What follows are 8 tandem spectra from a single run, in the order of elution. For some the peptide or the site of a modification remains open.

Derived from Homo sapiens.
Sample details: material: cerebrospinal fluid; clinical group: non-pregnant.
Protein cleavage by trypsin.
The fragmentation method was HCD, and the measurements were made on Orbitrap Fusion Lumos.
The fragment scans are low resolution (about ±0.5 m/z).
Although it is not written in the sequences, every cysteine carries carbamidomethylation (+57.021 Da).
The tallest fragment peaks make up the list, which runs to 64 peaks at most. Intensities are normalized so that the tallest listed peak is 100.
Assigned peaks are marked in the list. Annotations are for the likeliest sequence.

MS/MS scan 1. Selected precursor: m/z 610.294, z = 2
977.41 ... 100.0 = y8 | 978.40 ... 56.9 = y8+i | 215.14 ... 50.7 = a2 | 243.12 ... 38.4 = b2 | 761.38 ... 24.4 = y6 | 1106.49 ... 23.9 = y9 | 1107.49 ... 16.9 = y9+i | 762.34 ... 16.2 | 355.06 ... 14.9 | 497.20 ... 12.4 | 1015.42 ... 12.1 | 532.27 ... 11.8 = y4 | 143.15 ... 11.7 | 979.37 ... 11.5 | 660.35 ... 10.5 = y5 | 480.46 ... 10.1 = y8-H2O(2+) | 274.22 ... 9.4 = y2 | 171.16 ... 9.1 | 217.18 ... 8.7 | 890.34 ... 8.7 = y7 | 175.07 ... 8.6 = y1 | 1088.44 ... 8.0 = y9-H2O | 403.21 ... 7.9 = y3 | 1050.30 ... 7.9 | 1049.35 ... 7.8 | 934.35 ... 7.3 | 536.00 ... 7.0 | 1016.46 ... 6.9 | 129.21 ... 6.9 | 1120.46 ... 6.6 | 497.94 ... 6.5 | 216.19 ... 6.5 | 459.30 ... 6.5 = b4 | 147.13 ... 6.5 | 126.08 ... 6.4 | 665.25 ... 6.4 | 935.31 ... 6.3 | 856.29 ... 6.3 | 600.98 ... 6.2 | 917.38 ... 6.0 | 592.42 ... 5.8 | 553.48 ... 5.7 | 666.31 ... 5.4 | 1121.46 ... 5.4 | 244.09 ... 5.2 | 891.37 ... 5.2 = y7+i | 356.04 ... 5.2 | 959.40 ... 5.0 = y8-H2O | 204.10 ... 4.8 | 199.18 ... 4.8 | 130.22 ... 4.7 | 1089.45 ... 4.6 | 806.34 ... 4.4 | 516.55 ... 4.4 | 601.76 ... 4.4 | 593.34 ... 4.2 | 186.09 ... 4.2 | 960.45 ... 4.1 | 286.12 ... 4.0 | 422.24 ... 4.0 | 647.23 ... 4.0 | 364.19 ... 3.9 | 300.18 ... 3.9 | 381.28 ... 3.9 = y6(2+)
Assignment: IESQ(deam)TQEEVR (95%)
Chemical formula: C49H82N14O22 | Calculated mass: 1218.5728 Da | Bonds covered: 9 of 9 | Measured neutral mass: 1218.573 Da | Order taken from the database: none

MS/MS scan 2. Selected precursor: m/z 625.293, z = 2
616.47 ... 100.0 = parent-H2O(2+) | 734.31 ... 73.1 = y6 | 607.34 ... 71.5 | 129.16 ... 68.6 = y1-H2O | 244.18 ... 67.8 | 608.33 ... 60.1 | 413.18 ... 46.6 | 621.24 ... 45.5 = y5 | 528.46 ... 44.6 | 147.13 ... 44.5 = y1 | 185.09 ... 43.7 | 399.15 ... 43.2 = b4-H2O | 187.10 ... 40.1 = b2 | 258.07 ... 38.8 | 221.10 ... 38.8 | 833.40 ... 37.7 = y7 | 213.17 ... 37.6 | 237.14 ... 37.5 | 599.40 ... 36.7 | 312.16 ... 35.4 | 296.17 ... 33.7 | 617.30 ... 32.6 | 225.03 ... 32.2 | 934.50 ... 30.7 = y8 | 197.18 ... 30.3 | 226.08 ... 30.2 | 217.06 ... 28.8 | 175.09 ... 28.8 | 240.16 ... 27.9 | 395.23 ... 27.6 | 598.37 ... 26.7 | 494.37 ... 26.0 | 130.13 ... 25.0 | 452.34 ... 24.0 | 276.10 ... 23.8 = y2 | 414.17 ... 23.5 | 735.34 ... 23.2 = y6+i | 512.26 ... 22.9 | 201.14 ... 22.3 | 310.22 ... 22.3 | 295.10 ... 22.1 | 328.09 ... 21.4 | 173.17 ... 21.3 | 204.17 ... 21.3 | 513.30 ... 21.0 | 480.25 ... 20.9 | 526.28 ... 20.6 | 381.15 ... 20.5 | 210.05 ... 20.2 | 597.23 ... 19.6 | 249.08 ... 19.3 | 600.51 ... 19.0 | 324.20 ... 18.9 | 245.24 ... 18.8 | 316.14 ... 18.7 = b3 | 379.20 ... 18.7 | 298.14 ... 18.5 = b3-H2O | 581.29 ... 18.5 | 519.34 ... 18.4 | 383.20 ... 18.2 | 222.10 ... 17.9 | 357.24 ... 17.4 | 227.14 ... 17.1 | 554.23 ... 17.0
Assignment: ADQ(deam)TVLTEDEK (99%)
Chemical formula: C51H84N12O24 | Calculated mass: 1248.5721 Da | Bonds covered: 7 of 10 | Measured neutral mass: 1248.571 Da | Order taken from the database: A1-D2, T7-D9

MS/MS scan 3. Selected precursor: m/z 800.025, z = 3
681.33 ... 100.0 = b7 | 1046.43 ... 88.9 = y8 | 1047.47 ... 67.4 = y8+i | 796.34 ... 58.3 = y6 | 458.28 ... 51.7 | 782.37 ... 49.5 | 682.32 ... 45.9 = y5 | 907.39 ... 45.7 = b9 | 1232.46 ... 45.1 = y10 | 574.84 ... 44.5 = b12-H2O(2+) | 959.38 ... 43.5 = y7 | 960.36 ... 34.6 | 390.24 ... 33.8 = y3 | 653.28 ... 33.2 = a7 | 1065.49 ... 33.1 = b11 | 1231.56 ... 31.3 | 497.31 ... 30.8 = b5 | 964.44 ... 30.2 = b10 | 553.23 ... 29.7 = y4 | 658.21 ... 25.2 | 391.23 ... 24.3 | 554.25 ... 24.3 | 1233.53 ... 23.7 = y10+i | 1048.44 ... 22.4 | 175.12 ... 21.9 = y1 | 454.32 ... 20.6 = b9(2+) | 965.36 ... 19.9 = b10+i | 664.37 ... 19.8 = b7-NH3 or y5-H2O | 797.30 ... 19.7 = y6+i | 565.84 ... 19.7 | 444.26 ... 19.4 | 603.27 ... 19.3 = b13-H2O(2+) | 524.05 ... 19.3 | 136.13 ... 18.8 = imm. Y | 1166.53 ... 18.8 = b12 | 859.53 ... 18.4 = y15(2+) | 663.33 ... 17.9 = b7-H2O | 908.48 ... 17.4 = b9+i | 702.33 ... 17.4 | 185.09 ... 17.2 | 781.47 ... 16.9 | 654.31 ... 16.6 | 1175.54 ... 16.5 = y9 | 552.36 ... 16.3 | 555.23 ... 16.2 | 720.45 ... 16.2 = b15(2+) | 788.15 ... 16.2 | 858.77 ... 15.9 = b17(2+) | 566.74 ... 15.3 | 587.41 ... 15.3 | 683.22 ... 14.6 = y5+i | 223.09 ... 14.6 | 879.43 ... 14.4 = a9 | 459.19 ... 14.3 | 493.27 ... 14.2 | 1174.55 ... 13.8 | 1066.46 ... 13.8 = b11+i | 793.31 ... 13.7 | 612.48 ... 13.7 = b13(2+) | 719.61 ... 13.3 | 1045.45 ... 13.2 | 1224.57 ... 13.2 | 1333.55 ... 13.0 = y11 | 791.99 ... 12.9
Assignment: RPGGEPSPEGTTGQ(deam)SYNQ(deam)YSQR (45%); RPGGEPSPEGTTGQ(deam)SYNQYSQ(deam)R (40%); RPGGEPSPEGTTGQSYN(deam)Q(deam)YSQR (5%)
Measured neutral mass: 2397.053 Da

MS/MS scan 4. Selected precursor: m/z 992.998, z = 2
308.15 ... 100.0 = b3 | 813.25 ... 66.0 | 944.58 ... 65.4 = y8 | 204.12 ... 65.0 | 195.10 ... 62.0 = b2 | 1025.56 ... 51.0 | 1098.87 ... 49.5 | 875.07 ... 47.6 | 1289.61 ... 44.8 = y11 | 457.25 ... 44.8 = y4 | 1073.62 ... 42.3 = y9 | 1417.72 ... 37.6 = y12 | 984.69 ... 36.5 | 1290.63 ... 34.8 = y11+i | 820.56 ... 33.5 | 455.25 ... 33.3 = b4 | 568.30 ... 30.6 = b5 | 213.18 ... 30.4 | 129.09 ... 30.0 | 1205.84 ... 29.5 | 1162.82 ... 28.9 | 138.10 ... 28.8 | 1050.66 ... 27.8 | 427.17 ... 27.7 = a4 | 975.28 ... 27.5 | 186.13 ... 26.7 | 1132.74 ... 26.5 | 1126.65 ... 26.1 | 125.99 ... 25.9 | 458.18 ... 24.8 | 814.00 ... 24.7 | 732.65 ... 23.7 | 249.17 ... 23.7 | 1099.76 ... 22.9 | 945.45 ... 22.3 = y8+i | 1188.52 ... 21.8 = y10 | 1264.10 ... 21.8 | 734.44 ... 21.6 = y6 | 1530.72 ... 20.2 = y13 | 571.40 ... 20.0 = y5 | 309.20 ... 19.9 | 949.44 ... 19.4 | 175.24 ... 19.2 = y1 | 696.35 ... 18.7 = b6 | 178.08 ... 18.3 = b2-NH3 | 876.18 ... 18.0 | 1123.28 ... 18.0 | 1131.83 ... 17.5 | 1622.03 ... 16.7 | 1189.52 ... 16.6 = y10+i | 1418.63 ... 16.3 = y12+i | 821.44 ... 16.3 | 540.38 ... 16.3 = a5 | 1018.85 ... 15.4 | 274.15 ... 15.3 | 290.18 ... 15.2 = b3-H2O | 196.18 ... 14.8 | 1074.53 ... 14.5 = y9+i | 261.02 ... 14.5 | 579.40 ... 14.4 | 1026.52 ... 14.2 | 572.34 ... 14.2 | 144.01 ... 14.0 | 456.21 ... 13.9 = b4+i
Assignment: GHLFLQTDQ(deam)PIYNPGQR (95%)
Chemical formula: C89H133N25O27 | Calculated mass: 1983.9803 Da | Bonds covered: 12 of 16 | Measured neutral mass: 1983.981 Da | Order taken from the database: G1-H2, P10-I11, P14-Q16

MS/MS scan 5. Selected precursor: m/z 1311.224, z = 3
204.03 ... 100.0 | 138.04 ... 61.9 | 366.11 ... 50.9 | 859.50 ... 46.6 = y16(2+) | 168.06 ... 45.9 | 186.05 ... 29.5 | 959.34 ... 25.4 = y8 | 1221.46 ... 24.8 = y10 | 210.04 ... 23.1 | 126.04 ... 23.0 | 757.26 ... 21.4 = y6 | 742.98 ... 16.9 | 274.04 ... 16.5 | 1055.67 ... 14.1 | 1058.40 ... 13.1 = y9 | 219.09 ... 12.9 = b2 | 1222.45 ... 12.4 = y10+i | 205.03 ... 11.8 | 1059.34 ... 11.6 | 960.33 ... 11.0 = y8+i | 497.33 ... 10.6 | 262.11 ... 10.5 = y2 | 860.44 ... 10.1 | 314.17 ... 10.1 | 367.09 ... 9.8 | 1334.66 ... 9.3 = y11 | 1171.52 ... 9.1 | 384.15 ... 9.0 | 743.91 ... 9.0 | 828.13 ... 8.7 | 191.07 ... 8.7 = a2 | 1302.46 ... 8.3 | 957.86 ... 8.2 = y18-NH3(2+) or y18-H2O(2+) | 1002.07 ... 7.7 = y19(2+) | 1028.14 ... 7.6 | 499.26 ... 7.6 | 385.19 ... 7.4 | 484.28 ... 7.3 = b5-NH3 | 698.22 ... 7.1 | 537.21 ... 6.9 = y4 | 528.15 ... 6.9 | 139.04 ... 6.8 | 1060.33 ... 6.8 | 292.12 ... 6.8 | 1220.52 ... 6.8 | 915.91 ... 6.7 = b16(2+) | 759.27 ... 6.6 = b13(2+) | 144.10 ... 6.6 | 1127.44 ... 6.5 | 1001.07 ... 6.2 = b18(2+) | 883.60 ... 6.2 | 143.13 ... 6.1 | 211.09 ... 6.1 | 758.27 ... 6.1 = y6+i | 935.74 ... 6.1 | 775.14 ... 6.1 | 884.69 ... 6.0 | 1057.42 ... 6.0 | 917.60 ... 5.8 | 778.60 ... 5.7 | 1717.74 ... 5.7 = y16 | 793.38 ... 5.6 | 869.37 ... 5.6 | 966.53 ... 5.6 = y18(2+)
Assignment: SMQPGSDQNHFCQPTDVAVDPGTGAIYVSDGYCN(deam)SR (90%)
Chemical formula: C163H243N47O61S3 | Calculated mass: 3930.6520 Da | Bonds covered: 13 of 35 | Measured neutral mass: 3930.650 Da | Order taken from the database: S1-M2, Q3-Q13, P14-D16, V19-D20, P21-A25, S29-D30, G31-Y32, C33-N34, S35-R36

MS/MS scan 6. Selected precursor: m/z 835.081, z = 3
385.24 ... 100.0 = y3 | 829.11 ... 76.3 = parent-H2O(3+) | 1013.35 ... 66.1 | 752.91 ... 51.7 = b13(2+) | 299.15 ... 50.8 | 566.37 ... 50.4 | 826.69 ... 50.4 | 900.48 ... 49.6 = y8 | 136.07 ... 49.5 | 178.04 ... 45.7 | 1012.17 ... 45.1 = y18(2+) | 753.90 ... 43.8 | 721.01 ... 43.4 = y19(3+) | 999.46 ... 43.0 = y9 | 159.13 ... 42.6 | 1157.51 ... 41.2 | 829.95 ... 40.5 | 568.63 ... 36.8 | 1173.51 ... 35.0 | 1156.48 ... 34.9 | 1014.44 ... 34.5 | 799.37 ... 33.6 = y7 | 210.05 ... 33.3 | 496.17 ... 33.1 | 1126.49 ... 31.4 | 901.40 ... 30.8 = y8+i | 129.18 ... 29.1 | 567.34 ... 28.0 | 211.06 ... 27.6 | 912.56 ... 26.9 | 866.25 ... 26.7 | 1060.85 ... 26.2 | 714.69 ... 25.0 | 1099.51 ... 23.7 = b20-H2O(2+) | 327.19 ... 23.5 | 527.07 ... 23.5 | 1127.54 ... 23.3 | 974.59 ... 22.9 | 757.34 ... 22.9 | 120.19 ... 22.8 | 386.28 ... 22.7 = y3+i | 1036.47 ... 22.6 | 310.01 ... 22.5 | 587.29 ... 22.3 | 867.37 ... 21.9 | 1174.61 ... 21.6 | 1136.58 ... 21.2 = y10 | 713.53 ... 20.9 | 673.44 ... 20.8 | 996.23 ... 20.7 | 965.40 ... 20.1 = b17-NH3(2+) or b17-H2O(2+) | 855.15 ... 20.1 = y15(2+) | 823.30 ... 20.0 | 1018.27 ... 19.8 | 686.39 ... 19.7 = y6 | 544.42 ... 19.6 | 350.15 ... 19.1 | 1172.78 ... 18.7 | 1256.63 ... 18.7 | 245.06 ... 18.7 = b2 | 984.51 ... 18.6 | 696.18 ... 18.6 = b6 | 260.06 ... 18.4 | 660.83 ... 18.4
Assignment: EDVHSQVICEVAHVTLQ(deam)GDPLR (90%)
Chemical formula: C106H171N31O37S | Calculated mass: 2502.2173 Da | Bonds covered: 11 of 21 | Measured neutral mass: 2502.221 Da | Order taken from the database: E1-D2, S5-Q6, I8-A12, Q17-D19, P20-R22

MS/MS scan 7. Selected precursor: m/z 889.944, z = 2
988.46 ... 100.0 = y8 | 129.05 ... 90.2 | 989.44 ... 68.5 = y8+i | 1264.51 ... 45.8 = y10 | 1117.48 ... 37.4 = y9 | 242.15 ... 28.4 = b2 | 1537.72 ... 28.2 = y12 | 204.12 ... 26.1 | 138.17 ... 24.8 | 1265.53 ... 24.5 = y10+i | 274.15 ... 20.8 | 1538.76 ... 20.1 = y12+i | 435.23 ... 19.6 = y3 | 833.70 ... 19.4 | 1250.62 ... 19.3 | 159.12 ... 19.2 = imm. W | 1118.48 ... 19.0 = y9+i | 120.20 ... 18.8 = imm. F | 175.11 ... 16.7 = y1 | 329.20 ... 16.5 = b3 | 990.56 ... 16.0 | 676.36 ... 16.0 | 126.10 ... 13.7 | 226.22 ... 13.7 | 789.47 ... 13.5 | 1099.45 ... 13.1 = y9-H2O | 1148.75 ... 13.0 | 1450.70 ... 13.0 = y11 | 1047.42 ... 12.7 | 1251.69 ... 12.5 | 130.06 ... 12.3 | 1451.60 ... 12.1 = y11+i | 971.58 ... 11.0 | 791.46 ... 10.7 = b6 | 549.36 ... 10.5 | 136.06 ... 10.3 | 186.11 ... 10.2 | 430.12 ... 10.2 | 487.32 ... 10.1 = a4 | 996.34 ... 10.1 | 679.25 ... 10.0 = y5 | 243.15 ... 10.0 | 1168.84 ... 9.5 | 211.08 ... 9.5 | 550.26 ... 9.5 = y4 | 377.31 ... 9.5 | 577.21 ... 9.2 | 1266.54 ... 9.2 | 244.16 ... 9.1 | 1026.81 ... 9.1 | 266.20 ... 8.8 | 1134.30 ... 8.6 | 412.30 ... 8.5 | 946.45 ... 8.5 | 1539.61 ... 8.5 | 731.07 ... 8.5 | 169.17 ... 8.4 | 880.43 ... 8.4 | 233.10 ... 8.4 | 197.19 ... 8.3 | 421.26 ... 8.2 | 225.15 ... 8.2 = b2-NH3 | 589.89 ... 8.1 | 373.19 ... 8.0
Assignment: LKSWFEPLVEDMQ(deam)R (98%)
Chemical formula: C81H123N19O24S | Calculated mass: 1777.8709 Da | Bonds covered: 9 of 13 | Measured neutral mass: 1777.873 Da | Order taken from the database: L1-K2, P7-V9, M12-Q13

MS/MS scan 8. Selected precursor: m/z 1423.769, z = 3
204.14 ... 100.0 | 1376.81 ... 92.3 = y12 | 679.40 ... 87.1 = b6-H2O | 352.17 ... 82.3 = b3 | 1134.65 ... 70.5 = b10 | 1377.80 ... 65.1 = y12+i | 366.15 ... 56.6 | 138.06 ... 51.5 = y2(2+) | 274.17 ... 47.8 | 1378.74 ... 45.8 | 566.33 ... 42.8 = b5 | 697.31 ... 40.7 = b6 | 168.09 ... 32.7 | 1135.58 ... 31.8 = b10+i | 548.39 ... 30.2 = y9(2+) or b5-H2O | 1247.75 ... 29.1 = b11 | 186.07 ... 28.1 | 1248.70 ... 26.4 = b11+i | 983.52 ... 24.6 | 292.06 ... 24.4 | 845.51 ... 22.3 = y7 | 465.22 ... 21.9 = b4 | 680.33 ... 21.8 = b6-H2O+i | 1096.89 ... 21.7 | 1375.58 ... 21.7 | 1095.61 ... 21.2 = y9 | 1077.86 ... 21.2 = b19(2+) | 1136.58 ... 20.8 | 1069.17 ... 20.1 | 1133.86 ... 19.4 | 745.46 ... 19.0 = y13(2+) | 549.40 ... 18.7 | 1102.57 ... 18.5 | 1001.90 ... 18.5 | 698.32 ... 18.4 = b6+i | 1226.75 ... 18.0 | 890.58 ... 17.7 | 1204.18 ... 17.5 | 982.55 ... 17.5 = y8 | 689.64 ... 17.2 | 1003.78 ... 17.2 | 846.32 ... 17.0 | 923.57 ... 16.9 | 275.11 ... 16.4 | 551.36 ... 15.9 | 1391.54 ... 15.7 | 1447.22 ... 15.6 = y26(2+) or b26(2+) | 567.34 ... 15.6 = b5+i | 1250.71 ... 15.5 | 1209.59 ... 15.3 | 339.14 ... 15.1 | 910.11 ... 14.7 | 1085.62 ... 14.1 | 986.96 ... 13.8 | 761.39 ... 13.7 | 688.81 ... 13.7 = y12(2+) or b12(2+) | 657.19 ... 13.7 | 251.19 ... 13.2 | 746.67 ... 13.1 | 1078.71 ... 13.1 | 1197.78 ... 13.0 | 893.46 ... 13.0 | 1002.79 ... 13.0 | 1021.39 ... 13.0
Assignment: TIHLTMPQLVLQGSYDLQDLLAQAELPAILHTELNLQK at M+1 (50%); TIHLTMPQ(deam)LVLQGSYDLQDLLAQAELPAILHTELNLQK (15%); TIHLTMPQLVLQGSYDLQDLLAQ(deam)AELPAILHTELNLQK (10%); TIHLTMPQLVLQGSYDLQ(deam)DLLAQAELPAILHTELNLQK (5%); something else (20%)
Measured neutral mass: 4268.285 Da (M+1 peak)